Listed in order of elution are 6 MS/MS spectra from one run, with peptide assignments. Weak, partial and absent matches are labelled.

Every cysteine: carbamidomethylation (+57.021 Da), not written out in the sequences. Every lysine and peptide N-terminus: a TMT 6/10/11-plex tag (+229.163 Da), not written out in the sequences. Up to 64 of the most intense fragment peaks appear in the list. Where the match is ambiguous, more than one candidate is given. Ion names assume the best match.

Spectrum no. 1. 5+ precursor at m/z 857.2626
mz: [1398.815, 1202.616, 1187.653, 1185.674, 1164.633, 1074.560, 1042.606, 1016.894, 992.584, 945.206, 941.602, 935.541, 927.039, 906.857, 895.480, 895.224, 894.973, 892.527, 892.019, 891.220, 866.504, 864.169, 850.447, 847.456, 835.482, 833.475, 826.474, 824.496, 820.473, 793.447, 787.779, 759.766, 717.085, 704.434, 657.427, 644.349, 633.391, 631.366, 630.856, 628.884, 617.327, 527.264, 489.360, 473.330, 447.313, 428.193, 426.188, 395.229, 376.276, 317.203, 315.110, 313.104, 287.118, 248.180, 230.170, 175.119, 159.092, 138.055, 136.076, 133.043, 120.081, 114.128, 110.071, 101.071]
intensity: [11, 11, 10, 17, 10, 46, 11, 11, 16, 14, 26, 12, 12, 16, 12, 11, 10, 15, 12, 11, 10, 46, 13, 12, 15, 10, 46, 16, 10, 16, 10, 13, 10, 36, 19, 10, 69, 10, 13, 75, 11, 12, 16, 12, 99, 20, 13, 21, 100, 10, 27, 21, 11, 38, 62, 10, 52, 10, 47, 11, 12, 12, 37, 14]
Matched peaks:
imm(Q) 101.071
imm(F) 120.081
imm(C(cam)) 133.043
imm(W) 159.092
cleaved tag 230.170
y3^2+ 317.203
y1 376.276
y2 447.313
b7^2+ 630.856
y3 633.391
y4 704.434
b13^3+ 717.085
b14^3+ 759.766
b15^3+ 793.447
b16^3+ 826.474
y5 833.475
b17^3+ 864.169
b18^3+ 906.857
b21^3+ 1016.894
Rank 1: CLVEKGDVAFVKDQTVIQNTDGNNNEAWAK selected as M+2
Confidence: 0.65
Alternative assignments: CLVEKGDVAFVKDQTVIQN[+0.9840]TDGNNNEAWAK selected as M+1 (0.05); CLVEKGDVAFVKDQTVIQNTDGN[+0.9840]NNEAWAK selected as M+1 (0.05)
Either deamidation, or the instrument picked a heavier isotope.

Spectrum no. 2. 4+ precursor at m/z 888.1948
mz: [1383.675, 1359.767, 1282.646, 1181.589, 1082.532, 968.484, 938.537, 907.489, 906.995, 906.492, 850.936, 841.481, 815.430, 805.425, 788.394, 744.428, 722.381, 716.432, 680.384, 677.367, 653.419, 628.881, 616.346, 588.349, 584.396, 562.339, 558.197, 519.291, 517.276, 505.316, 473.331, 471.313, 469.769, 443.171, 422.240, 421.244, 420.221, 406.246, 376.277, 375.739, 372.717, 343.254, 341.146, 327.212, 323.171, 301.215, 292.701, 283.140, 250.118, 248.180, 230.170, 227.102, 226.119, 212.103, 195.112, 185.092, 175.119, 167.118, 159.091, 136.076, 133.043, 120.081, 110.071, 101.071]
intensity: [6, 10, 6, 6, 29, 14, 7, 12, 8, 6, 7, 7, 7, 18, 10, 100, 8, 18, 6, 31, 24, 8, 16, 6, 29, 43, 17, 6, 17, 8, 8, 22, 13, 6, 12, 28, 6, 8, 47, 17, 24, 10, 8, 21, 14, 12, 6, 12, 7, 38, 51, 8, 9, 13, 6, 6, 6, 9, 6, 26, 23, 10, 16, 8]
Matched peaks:
imm(Q) 101.071
imm(C(cam)) 133.043
imm(Y) 136.076
int(PP-28) 167.118
int(PP) 195.112
int(PN) 212.103
int(PQ) 226.119
cleaved tag 230.170
int(PNA) 283.140
int(PPQ) 323.171
b1 343.254
y1 376.277
int(PPPQ) 420.221
int(PPQV) 422.240
int(PNAC) 443.171
b2 471.313
y2 505.316
int(PPPPQ) 517.276
int(PPPQV) 519.291
int(PNACD) 558.197
y3 562.339
b3 584.396
int(PPPPQV) 616.346
y4 677.367
a4 716.432
b4 744.428
y5-17 788.394
y5 805.425
b5 841.481
b6 938.537
y6 968.484
y7 1082.532
y8 1181.589
y9 1282.646
b10 1359.767
Rank 1: IQLCPPPPQVPNACDM[+15.9949]TTTVNYQDGEK selected as M+2
Confidence: 0.70
Alternative assignments: IQLCPPPPQVP[+15.9949]NACDMTTTVNYQDGEK selected as M+2 (0.15)
The site of the modification is ambiguous.

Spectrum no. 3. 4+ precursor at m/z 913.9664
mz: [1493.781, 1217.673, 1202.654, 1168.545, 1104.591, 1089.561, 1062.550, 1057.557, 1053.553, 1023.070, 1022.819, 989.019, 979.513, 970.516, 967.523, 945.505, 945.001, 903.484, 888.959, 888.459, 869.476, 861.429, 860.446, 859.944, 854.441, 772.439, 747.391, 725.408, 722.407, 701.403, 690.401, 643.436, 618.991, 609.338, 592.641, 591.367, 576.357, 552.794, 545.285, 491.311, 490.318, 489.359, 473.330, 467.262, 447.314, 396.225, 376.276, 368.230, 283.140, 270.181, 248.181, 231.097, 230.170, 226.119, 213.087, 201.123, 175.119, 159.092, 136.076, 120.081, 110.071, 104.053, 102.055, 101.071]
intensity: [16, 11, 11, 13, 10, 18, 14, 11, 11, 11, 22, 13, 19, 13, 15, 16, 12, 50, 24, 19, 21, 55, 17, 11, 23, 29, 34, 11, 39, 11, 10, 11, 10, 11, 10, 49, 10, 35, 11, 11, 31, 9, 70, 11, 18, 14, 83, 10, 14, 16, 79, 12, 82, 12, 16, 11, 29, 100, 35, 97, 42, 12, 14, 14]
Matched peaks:
imm(Q) 101.071
imm(E) 102.055
imm(M) 104.053
imm(H) 110.071
imm(F) 120.081
int(IS) 201.123
int(ET-18) 213.087
cleaved tag 230.170
int(ET) 231.097
y1 376.276
y2 490.318
b7^2+ 552.794
y3 591.367
b8^2+ 609.338
y4 722.407
b10^2+ 747.391
b5 854.441
b12^2+ 860.446
y5 869.476
b13^2+ 888.959
b14^2+ 945.505
b6 967.523
y6 970.516
b15^2+ 989.019
b16-18^2+ 1053.553
y7 1057.557
b16^2+ 1062.550
b7 1104.591
b8 1217.673
b10 1493.781
Rank 1: HLQMDIHIFEPQ[+0.9840]GISFLETESTFMTNK
Confidence: 0.90

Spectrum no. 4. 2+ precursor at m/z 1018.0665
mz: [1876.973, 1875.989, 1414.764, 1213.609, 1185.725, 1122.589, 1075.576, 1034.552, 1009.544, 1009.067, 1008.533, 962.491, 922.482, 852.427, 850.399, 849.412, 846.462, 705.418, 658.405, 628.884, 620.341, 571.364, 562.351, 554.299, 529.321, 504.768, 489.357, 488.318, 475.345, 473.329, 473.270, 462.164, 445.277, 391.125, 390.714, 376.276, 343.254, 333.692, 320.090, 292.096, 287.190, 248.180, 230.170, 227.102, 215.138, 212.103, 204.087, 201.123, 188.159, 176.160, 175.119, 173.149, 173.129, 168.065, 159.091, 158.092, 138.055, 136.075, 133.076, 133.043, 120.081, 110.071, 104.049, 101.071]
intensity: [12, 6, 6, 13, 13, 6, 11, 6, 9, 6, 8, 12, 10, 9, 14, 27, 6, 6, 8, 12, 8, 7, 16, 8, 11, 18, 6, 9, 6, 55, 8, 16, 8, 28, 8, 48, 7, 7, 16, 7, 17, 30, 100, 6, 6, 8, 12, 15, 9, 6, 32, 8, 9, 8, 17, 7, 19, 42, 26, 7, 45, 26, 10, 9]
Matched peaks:
imm(Q) 101.071
imm(F) 120.081
y1-17 158.092
imm(W) 159.091
y1 175.119
cleaved tag 230.170
b1 287.190
a2 445.277
b2 473.270
y4 488.318
b3 620.341
y7 846.462
b5 849.412
b6 962.491
precursor-17^2+ 1009.067
b7 1075.576
y10 1185.725
y12 1414.764
Rank 1: GWFNDIIITQELSIR selected as M+1
Confidence: 0.99

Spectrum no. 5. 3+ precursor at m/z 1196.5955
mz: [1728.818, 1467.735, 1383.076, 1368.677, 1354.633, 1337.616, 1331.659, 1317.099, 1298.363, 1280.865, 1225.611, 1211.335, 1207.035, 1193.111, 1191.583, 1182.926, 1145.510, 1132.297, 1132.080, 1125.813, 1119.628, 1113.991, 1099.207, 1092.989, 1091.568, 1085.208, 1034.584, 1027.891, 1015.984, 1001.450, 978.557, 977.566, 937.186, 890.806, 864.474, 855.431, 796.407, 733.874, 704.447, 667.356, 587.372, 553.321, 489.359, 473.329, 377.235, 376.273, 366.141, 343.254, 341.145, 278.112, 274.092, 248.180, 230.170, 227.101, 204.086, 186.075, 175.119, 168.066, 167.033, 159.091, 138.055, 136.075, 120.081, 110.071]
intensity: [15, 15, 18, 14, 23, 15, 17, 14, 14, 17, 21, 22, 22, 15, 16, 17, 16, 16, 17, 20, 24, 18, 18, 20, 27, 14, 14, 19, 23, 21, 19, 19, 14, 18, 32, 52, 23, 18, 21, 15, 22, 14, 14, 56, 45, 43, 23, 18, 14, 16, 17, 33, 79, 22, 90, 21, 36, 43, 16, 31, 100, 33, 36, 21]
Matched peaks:
imm(H) 110.071
imm(F) 120.081
imm(Y) 136.075
y1 175.119
cleaved tag 230.170
b1 377.235
y5 553.321
b3 587.372
y6 667.356
y7 796.407
b5 864.474
b6 977.566
b7 1034.584
y11 1225.611
y12-17 1337.616
y12 1354.633
y13 1467.735
y15 1728.818
Rank 1: FPLYNLGFGNNLN[+0.9840]YNFLENMALENHGLAR selected as M+2
Confidence: 0.35
Alternative assignments: FPLYNLGFGN[+0.9840]NLNYNFLENMALENHGLAR selected as M+2 (0.20); FPLYNLGFGNNLNYN[+0.9840]FLENMALENHGLAR selected as M+2 (0.15); FPLYNLGFGNN[+0.9840]LNYNFLENMALENHGLAR selected as M+2 (0.10)

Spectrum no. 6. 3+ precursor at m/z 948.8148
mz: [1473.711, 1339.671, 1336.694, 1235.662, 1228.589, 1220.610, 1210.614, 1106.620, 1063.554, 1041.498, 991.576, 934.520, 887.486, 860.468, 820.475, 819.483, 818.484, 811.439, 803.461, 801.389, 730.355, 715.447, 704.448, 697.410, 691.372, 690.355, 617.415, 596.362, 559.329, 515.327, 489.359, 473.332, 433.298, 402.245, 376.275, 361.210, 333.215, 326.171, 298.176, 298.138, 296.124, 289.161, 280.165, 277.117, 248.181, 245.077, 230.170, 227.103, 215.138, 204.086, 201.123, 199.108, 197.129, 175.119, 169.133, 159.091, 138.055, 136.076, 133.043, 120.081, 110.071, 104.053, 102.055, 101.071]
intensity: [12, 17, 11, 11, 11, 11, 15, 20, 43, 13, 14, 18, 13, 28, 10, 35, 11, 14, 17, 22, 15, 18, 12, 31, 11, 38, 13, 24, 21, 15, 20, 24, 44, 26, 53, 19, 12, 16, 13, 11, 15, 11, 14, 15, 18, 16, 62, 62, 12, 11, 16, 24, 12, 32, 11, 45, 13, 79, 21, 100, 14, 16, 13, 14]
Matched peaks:
imm(E) 102.055
imm(F) 120.081
imm(C(cam)) 133.043
imm(Y) 136.076
cleaved tag 230.170
y1 376.275
y2 433.298
y3 596.362
y4 697.410
b5 819.483
y5 860.468
b6 934.520
b7 1063.554
b8 1210.614
y8 1220.610
b9 1339.671
Rank 1: ISFLEDEFEVSVCSLYTYGK
Confidence: 0.99

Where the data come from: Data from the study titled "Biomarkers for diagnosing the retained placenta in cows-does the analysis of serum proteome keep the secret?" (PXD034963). The material is from Bos taurus. Proteolytic enzyme: trypsin. MS used: Q Exactive.